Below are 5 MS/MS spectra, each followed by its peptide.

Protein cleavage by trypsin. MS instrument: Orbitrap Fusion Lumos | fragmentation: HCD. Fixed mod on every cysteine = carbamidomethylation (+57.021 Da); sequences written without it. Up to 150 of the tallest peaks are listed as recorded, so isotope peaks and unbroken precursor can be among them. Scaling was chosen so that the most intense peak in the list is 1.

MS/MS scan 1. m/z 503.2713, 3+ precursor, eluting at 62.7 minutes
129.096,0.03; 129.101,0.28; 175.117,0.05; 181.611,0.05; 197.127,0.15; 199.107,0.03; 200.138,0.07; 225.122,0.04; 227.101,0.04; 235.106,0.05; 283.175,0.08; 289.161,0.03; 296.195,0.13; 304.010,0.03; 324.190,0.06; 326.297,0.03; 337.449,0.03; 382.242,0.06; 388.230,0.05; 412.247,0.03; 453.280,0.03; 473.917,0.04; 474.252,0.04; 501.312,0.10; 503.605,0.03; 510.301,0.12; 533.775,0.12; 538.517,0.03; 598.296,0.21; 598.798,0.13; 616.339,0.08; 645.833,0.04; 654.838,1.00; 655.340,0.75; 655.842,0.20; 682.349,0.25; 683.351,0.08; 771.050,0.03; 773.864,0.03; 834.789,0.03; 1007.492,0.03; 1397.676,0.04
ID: AKLESLVEDLVNR + a sodium ion in place of a proton (+21.982 Da) (site open)
Assignment confidence: 0.90
Neutral mass: 1506.792 Da
Fragment annotation:
654.838,y11(2+)
655.340,y11(2+) isotope
598.296,y10(2+)
655.842,y11(2+) 2nd isotope
598.798,y10(2+) isotope
296.195,b3-NH3
533.775,y9(2+)
501.312,y4
616.339,y5
200.138,b2
175.117,y1
388.230,y3
645.833,y11-H2O(2+)
1007.492,b9
289.161,y2

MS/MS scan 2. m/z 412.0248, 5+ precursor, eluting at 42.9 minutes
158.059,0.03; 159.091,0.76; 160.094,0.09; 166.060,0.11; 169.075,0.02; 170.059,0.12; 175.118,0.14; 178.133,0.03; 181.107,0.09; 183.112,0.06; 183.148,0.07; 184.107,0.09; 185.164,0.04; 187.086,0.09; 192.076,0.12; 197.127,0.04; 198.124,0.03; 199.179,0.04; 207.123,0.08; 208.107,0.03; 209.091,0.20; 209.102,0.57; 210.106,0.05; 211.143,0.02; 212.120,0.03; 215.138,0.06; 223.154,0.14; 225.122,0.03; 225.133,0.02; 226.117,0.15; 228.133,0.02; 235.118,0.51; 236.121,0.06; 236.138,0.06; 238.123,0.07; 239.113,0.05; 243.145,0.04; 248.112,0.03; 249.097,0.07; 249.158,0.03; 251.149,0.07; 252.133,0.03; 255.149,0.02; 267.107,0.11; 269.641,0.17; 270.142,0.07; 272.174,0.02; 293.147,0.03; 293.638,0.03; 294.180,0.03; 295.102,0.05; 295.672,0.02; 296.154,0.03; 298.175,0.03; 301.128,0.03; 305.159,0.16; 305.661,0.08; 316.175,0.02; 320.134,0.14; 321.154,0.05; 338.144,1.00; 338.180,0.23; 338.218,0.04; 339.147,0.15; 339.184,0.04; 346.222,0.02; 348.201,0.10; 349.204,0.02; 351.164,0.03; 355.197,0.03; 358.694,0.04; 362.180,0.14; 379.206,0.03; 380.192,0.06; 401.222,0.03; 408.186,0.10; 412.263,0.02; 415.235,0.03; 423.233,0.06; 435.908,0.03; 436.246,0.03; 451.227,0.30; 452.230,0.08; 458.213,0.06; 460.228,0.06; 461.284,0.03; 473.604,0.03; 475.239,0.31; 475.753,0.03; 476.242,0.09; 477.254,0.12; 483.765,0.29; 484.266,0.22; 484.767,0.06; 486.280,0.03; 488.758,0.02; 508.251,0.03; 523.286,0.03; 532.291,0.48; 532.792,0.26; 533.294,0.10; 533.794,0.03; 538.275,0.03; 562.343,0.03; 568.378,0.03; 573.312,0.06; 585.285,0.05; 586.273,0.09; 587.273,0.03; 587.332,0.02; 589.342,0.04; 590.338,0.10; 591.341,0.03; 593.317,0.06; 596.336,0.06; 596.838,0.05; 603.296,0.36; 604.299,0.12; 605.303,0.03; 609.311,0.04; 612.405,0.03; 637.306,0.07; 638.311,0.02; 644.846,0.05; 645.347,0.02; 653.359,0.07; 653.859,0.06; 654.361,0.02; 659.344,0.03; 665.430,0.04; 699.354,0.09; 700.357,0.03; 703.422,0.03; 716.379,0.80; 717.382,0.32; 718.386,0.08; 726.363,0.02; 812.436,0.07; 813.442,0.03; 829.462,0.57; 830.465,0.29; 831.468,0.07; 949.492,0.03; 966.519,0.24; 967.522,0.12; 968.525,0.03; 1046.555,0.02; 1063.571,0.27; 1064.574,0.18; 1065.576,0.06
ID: AHELWLNKPHILQHYR with an M+1 precursor
Assignment confidence: 0.99
Mods: none; Backbone bonds with an ion: 14 of 15; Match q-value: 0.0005; Neutral mass: 2055.088 Da (M+1 peak)
Fragment annotation:
338.144,b3
716.379,y5
159.091,imm. W
829.462,y6
209.102,b2
235.118,int PH
532.291,y8(2+)
603.296,y4
717.382,y5 isotope
475.239,y3
451.227,b4
483.765,y7(2+)
830.465,y6 isotope
1063.571,y8
532.792,y8(2+) isotope
966.519,y7
338.180,y2
484.266,y7(2+) isotope
1064.574,y8 isotope
339.147,b3 isotope
226.117,b4(2+)
362.180,int HEL-H2O
223.154,int HI-CO
320.134,b3-H2O
175.118,y1
604.299,y4 isotope
967.522,y7 isotope
477.254,int NKPH
267.107,int HE
348.201,int PHI
533.294,y8(2+) 2nd isotope
586.273,y4-NH3
699.354,y5-NH3
181.107,a2
476.242,y3 isotope
160.094,imm. W isotope
718.386,y5 2nd isotope
207.123,int PH-CO
452.230,b4 isotope
831.468,y6 2nd isotope
249.097,int HE-H2O
812.436,y6-NH3
251.149,int HI
637.306,b5
238.123,y3(2+)
653.359,y10(2+)
596.336,y9(2+)
380.192,int HEL
573.312,b14(3+)
423.233,a4
236.121,int PH isotope
484.767,y7(2+) 2nd isotope
458.213,y3-NH3
653.859,y10(2+) isotope
1065.576,y8 2nd isotope
210.106,b2 isotope
596.838,y9(2+) isotope
644.846,y10-NH3(2+)
239.113,int HE-CO
585.285,y4-H2O
321.154,y2-NH3
358.694,y5(2+)
589.342,int PHILQ
609.311,a5
243.145,int NK
339.184,y2 isotope
605.303,y4 2nd isotope
379.206,int LQH
700.357,y5-NH3 isotope
415.235,y6(2+)
533.794,y8(2+) 3rd isotope
435.908,y10(3+)
968.525,y7 2nd isotope
461.284,int PHIL
587.273,y4-NH3 isotope
355.197,y8(3+)
813.442,y6-NH3 isotope
301.128,int HY
949.492,y7-NH3
436.246,y10(3+) isotope
473.604,y11(3+)
293.638,y4-NH3(2+)
1046.555,y8-NH3
349.204,int PHI isotope
645.347,y10-NH3(2+) isotope
654.361,y10(2+) 2nd isotope
228.133,int LN
638.311,b5 isotope

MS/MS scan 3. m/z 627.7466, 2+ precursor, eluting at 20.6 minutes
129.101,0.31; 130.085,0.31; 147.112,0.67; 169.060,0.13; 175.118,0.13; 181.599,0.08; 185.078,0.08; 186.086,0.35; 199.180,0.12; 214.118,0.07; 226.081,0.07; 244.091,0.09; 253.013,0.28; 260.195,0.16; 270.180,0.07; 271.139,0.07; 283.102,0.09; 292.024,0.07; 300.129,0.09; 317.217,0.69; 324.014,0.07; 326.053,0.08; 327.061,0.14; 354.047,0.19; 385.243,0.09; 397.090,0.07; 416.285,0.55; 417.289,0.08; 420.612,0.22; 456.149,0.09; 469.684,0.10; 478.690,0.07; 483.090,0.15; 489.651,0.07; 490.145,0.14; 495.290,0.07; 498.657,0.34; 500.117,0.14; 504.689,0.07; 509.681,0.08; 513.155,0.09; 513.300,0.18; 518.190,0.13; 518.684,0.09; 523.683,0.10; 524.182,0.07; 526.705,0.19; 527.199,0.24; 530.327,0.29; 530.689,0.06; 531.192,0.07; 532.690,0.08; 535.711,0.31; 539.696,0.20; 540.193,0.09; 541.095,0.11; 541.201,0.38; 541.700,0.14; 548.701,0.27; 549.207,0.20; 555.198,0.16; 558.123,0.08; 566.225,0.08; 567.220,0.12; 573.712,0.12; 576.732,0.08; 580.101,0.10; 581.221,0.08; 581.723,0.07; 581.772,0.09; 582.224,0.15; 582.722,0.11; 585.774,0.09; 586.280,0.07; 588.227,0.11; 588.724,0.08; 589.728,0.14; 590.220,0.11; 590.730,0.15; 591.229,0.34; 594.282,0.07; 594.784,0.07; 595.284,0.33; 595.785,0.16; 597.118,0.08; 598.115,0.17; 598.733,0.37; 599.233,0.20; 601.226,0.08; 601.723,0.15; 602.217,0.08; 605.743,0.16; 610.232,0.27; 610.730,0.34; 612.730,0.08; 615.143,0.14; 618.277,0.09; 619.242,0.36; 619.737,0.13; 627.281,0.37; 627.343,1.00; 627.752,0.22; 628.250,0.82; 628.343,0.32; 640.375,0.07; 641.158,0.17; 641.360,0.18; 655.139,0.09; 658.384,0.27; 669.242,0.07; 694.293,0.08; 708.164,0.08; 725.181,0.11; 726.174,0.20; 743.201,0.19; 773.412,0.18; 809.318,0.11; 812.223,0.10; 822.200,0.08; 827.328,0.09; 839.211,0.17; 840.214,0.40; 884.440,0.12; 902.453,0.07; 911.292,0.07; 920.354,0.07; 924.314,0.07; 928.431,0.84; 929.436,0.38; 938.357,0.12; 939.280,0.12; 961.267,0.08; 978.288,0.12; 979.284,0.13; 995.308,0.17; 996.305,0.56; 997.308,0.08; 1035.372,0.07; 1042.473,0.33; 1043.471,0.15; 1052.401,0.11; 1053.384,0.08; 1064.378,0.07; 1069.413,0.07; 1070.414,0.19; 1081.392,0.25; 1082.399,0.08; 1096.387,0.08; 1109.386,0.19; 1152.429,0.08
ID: GQNEDQNVGIK and an iron(III) ion in place of three protons (+52.911 Da), position not fixed by the fragments
Assignment confidence: 0.90
Neutral mass: 1253.479 Da
Fragment annotation:
317.217,y3
147.112,y1
416.285,y4
186.086,b2
129.101,y1-H2O
130.085,y1-NH3
530.327,y5
658.384,y6
513.300,y5-NH3
641.360,y6-NH3
773.412,y7
839.211,b7
260.195,y2
169.060,b2-NH3
283.102,b3-NH3
300.129,b3
417.289,y4 isotope
270.180,int VGI
271.139,int NVG
1069.413,y9

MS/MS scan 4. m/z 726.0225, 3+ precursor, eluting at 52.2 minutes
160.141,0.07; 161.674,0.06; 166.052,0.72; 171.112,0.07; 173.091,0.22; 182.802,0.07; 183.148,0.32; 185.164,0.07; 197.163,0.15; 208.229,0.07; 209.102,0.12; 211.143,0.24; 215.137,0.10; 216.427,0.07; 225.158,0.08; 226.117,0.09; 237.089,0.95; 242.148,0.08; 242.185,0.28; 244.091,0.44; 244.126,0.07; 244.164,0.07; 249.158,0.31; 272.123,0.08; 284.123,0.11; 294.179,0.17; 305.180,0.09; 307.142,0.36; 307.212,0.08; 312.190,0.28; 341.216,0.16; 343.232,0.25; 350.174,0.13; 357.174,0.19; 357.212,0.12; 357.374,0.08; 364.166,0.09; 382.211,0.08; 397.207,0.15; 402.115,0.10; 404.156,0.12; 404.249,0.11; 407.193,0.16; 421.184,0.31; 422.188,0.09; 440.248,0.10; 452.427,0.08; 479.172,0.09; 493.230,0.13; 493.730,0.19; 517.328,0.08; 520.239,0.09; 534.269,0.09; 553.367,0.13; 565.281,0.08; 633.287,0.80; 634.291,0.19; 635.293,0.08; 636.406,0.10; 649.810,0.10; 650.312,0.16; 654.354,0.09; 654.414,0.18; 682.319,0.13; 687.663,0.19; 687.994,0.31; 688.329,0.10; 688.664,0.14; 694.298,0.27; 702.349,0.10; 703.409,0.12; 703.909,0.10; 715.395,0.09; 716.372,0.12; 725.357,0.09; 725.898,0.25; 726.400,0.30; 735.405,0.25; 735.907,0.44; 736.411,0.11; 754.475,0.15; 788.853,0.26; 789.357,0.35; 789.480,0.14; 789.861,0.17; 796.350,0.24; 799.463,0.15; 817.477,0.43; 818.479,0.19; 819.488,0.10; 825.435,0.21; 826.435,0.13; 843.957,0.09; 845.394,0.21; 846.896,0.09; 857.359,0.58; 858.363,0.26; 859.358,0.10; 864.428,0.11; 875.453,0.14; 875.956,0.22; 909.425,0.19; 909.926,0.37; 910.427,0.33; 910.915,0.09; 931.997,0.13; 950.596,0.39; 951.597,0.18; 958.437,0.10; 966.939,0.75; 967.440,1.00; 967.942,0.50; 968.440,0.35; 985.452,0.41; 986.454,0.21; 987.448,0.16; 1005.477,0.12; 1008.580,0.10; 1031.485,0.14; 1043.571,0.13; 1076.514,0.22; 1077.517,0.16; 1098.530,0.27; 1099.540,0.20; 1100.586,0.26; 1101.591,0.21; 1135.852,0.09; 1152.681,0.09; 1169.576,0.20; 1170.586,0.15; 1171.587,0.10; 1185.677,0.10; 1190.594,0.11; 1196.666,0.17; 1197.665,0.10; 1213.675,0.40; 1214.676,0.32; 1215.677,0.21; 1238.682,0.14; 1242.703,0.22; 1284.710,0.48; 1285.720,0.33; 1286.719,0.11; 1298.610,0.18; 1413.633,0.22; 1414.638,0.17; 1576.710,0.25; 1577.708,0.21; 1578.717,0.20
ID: LKDGALYDEALKYCINCK with an M+2 precursor
Assignment confidence: 0.99
Mods: only the fixed ones; Backbone bonds with an ion: 15 of 17; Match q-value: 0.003; Neutral mass: 2175.046 Da (M+2 peak)
Fragment annotation:
967.440,y16(2+) isotope
966.939,y16(2+)
857.359,y6
967.942,y16(2+) 2nd isotope
244.091,int DGA
985.452,y7
909.926,y15(2+) isotope
307.142,y2
968.440,y16(2+) 3rd isotope
789.357,y12(2+) isotope
910.427,y15(2+) 2nd isotope
687.994,y17(3+) isotope
421.184,y3
242.185,b2
694.298,y5
1098.530,y8
858.363,y6 isotope
788.853,y12(2+)
1576.710,y12
1076.514,b10
1413.633,y11
986.454,y7 isotope
1577.708,y12 isotope
845.394,y13(2+)
1099.540,y8 isotope
1578.717,y12 2nd isotope
1169.576,y9
909.425,y15(2+)
687.663,y17(3+)
357.174,int DGAL
493.730,y7(2+) isotope
1298.610,y10
1414.638,y11 isotope
789.861,y12(2+) 2nd isotope
1077.517,b10 isotope
650.312,y10(2+) isotope
397.207,b4-NH3
1170.586,y9 isotope
688.664,y17(3+) 3rd isotope
493.230,y7(2+)
404.156,y3-NH3
1005.477,b9
357.212,b3
688.329,y17(3+) 2nd isotope
958.437,y16-NH3(2+)
1171.587,y9 2nd isotope
649.810,y10(2+)
479.172,int YDEA
725.357,parent(3+)
422.188,y3 isotope
534.269,y4
242.148,int GAL
225.158,b2-NH3

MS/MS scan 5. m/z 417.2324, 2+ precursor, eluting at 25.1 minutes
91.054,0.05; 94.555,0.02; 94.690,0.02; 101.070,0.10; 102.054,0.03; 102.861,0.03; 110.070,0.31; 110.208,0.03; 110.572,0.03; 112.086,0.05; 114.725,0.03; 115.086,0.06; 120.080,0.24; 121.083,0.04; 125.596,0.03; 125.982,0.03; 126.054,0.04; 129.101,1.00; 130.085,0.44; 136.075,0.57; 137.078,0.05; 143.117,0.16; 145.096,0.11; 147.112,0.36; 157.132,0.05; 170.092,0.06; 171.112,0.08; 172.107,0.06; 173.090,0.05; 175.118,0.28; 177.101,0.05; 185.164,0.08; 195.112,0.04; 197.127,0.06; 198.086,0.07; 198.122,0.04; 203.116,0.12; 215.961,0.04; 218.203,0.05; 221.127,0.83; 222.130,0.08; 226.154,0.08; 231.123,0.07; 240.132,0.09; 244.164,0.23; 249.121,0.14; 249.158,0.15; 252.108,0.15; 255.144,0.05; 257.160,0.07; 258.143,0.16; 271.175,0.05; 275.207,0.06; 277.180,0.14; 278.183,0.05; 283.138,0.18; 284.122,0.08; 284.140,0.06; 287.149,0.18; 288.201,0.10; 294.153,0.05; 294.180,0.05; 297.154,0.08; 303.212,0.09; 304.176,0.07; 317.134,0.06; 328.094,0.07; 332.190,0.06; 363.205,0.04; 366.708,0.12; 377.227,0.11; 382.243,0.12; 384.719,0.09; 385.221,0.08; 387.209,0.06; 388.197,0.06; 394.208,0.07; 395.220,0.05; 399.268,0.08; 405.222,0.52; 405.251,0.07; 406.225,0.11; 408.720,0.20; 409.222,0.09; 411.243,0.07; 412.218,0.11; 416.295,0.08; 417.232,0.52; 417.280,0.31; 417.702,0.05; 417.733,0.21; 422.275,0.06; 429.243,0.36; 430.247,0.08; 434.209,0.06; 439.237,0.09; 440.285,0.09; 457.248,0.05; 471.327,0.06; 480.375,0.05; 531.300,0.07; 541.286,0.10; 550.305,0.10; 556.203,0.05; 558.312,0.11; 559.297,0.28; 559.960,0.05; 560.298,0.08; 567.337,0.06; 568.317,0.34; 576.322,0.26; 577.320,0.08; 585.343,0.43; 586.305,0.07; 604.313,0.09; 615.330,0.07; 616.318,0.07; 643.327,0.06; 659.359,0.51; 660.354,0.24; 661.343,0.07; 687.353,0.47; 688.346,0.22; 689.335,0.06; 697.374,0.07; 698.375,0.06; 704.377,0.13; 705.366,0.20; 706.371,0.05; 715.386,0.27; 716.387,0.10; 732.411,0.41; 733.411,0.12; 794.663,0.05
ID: TFRPGQK
Assignment confidence: 0.99
Mods: none; Backbone bonds with an ion: 6 of 6; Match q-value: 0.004; Neutral mass: 832.450 Da
Fragment annotation:
129.101,y1-H2O
221.127,a2
405.222,b3
417.232,parent(2+)
659.359,a6
687.353,b6
130.085,y1-NH3
585.343,y5
732.411,y6
147.112,y1
429.243,y4
568.317,y5-NH3
559.297,b5
715.386,y6-NH3
120.080,imm. F
417.733,parent(2+) isotope
408.720,parent-NH3(2+)
283.138,int PGQ
258.143,y2-NH3
249.121,b2
366.708,y6(2+)
733.411,y6 isotope
406.225,b3 isotope
412.218,y4-NH3
377.227,a3
541.286,b5-H2O
716.387,y6-NH3 isotope
101.070,imm. Q
409.222,parent-NH3(2+) isotope
439.237,int RPGQ
222.130,a2 isotope
430.247,y4 isotope
560.298,b5 isotope
531.300,a5
257.160,y2-H2O
388.197,b3-NH3
387.209,b3-H2O
284.140,int PGQ isotope
332.190,y3
112.086,imm. R-NH3
121.083,imm. F isotope